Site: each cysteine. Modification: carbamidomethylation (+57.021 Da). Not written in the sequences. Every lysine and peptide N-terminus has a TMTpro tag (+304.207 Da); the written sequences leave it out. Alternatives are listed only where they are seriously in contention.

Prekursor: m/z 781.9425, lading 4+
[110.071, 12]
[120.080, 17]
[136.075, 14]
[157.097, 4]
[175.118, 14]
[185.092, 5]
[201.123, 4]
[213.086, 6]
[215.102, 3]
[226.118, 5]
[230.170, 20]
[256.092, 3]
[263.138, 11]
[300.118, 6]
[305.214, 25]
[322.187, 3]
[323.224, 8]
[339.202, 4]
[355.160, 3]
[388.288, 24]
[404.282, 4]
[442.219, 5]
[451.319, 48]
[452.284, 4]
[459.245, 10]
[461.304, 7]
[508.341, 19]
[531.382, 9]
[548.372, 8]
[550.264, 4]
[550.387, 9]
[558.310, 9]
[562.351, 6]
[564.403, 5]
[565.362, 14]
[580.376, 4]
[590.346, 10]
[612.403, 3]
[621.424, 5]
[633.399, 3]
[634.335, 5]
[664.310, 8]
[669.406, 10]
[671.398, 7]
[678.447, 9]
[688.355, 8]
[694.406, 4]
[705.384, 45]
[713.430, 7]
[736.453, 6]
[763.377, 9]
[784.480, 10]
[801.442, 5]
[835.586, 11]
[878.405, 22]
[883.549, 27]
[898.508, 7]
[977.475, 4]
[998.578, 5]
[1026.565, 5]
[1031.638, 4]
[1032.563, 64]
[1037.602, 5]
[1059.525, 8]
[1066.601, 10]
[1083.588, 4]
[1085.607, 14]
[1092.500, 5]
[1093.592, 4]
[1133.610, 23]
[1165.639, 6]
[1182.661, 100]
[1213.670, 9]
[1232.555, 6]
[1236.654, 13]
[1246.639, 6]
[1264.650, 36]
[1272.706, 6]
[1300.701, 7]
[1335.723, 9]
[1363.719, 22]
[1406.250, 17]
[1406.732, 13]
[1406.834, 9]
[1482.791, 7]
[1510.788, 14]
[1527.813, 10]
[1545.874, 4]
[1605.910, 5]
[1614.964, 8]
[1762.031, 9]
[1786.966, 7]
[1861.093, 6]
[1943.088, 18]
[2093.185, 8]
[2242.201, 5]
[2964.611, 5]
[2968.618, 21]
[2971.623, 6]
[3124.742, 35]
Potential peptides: {"REDIVDTMVFKPSDVLLVHFR": "99%"}
Precursor error: +0.3 ppm; Intensity explained: 54%; Bond coverage: 16 of 20; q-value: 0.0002; Protein: Ataxin-2-like protein (Atxn2l, Q7TQH0); Precursor neutral mass: 3123.741 Da
Explained peaks: 110.071 is Imm-H; 120.080 is Imm-F; 157.097 is PS-28 internal; 175.118 is y1; 185.092 is PS internal; 215.102 is VD internal; 300.118 is PSD internal; 305.214 is cleaved tag; 322.187 is y2; 442.219 is y3-17; 459.245 is y3; 558.310 is y4; 580.376 is FK internal; 671.398 is y5; 688.355 is b3-17; 705.384 is b3; 784.480 is y6; 801.442 is b4-17; 883.549 is y7; 998.578 is y8; 1032.563 is b6; 1085.607 is y9; 1133.610 is b7; 1165.639 is y10-17; 1182.661 is y10; 1236.654 is a8; 1246.639 is b8-18; 1264.650 is b8; 1335.723 is a9; 1363.719 is b9; 1482.791 is a10; 1510.788 is b10; 1614.964 is y11; 1762.031 is y12; 1861.093 is y13; 1943.088 is b11; 2093.185 is y15; 2242.201 is b14; 3124.742 is precursor

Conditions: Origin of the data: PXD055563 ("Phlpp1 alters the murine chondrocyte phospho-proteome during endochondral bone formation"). The biological material was derived from Mus musculus. Cleaved with trypsin. The instrument in this experiment was Orbitrap Fusion Lumos.